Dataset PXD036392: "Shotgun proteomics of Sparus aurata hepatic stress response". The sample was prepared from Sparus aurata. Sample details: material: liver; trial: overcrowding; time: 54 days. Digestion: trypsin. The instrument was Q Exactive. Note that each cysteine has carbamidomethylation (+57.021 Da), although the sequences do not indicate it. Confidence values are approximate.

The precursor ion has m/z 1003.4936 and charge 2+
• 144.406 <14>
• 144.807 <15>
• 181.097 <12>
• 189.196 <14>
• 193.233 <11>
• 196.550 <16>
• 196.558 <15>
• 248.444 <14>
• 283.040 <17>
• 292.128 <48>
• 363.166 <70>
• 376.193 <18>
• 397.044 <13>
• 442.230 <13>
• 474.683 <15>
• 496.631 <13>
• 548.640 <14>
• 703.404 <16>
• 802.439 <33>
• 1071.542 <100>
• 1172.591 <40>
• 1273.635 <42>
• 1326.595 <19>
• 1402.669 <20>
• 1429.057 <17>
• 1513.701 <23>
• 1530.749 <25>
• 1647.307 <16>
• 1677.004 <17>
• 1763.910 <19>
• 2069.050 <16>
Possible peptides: {"YQAIQETTPGDLELAGGSR": "confident"}
Mods: none; Chemical formula: C85H136N24O32; Cleavages seen: 9 of 18; Organism: Sparus aurata; Residues the ladder does not order: Y1-Q2, P9-D11, L12-A15, G16-R19
Peak labels: 376.19 -> y4+; 802.44 -> y8+; 1071.54 -> y11+; 1172.59 -> y12+; 1273.64 -> y13+; 1402.67 -> y14+; 1530.75 -> y15+; 292.13 -> b2+; 363.17 -> b3+; 1513.70 -> y15-NH3+; 442.23 -> AIQE internal